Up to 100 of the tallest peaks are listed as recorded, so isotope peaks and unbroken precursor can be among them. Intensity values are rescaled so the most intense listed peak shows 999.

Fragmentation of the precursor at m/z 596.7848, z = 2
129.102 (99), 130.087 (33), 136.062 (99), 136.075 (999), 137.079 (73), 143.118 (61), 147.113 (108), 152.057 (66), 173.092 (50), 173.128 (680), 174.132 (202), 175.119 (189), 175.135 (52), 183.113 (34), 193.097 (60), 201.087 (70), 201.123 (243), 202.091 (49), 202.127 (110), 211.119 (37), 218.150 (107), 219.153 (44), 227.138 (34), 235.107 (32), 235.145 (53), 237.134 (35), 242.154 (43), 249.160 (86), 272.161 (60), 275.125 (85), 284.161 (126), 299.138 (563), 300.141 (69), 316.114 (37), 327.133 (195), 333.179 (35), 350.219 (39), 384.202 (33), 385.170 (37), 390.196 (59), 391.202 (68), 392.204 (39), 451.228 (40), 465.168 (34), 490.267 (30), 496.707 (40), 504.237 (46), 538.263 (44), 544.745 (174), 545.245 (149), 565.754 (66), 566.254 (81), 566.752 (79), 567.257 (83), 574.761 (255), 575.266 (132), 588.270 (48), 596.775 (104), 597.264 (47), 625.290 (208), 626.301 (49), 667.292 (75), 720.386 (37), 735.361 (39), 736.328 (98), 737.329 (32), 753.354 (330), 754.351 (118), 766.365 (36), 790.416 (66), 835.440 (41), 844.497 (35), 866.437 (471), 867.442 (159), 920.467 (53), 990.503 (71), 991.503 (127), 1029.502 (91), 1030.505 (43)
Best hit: YYIQSSFER
Chance of being right: 0.99
Lower-ranked matches: none
Elemental formula: C55H77N13O17
Calculated mass: 1191.5560 Da
Intensity explained: 43%
Cleavages seen: 7 of 8
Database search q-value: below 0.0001
Species: Cupriavidus metallidurans
Neutral mass: 1191.555 Da
Peak assignments: imm(Y) (136.075) | imm(Y)+i (137.079) | y1 (175.119) | internal SF (235.107) | a2 (299.138) | a2+i (300.141) | b2 (327.133) | y3 (451.228) | y4 (538.263) | parent-NH3²⁺ (588.270) | y5 (625.290) | y6-NH3 (736.328) | y6-NH3+i (737.329) | y6 (753.354) | y6+i (754.351) | y7 (866.437) | y7+i (867.442) | y8 (1029.502) | y8+i (1030.505)

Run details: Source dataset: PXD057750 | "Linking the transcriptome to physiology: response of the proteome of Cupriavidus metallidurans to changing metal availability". The origin of the sample is Cupriavidus metallidurans CH34. Experimental condition: medium: Tris-buffered mineral salt medium with sodium gluconate. Cleavage enzyme: trypsin. Peptides were fragmented with HCD and the spectra were recorded on Orbitrap Exploris 480.